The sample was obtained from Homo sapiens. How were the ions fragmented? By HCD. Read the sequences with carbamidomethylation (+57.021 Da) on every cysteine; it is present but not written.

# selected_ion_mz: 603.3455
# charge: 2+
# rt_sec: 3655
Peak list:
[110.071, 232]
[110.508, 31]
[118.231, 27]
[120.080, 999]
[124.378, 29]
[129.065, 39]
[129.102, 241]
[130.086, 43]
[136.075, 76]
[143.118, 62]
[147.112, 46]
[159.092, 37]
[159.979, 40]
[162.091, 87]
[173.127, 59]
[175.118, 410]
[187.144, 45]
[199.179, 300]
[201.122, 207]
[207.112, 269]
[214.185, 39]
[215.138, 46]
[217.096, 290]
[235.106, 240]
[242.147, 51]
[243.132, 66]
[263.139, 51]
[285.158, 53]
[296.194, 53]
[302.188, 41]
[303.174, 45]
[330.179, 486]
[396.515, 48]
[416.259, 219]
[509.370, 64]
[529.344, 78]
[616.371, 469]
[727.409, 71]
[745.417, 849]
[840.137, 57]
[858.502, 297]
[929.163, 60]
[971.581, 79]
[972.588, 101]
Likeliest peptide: FSLLESILQR
Estimated confidence: firm
Other candidates: nothing close
PTMs: none
Calculated monoisotopic mass: 1204.6816 Da
Precursor error: -4.2 ppm
Bonds covered: 8 of 9
Protein: Ras association domain-containing protein 6 (RASSF6, Q6ZTQ3)
Precursor neutral mass: 1204.676 Da
Residues whose order the peaks leave open: F1-S2
Explained peaks:
- 120.080: Imm-F
- 173.127: internal SL-CO
- 175.118: y1+
- 201.122: internal SL
- 207.112: a2+
- 215.138: internal LE-CO
- 217.096: b2-H2O+
- 235.106: b2+
- 242.147: internal LQ
- 243.132: internal LE
- 303.174: y2+
- 330.179: b3-H2O+
- 416.259: y3+
- 529.344: y4+
- 616.371: y5+
- 727.409: y6-H2O+
- 745.417: y6+
- 858.502: y7+
- 971.581: y8+